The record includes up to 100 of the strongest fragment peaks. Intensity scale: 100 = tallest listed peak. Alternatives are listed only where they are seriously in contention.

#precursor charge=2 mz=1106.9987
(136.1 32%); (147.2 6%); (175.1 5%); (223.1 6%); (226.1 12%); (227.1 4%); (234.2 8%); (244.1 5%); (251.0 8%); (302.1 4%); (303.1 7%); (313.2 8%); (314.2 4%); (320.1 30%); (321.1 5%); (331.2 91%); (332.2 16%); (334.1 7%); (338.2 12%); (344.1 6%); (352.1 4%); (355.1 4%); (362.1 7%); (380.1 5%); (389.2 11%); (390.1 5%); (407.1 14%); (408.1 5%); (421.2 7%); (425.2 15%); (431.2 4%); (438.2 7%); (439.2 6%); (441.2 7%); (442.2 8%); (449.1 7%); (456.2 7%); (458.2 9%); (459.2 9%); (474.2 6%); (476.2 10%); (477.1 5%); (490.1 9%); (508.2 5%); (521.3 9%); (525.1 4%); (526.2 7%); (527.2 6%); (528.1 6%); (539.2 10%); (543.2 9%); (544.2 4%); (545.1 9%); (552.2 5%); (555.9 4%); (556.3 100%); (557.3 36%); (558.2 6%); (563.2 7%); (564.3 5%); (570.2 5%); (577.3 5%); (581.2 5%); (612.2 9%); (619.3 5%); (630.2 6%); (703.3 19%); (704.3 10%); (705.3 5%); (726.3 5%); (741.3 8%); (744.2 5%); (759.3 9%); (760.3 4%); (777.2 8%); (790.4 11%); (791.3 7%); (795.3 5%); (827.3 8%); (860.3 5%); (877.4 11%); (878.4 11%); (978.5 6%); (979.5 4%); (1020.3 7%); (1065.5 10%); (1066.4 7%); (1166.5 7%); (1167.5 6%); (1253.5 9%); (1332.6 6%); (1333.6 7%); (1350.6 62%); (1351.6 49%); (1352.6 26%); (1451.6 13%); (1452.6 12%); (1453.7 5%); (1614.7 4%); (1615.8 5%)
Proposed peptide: SSYSSSYTPSTSTSSFPQPSK (near certain)
Modifications: none; Formula: C95H141N23O38; Precursor mass error: +0.9 ppm; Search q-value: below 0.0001; Protein's organism: Trichodesmium erythraeum
Assigned peaks:
136.1	immonium Y
175.1	b2
234.2	y2
313.2	y3-H2O
320.1	b3-H2O
331.2	y3
338.2	b3
407.1	b4-H2O
425.2	b4
441.2	y4-H2O
442.2	y4-NH3
459.2	y4
539.2	y5-NH3
556.3	y5
557.3	y5 M+1
581.2	b6-H2O
703.3	y6
704.3	y6 M+1
726.3	y14^2+
744.2	b7-H2O
790.4	y7
791.3	y7 M+1
860.3	y8-NH3
877.4	y8
978.5	y9
979.5	y9 M+1
1065.5	y10
1066.4	y10 M+1
1166.5	y11
1167.5	y11 M+1
1253.5	y12
1332.6	y13-H2O
1333.6	y13-NH3
1350.6	y13
1351.6	y13 M+1
1451.6	y14
1452.6	y14 M+1
1614.7	y15

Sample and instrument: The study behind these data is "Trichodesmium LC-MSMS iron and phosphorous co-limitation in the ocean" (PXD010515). Species: Trichodesmium erythraeum IMS101. For digestion, trypsin was used. Which instrument? Orbitrap Fusion. Fragment tolerance: 0.5 m/z.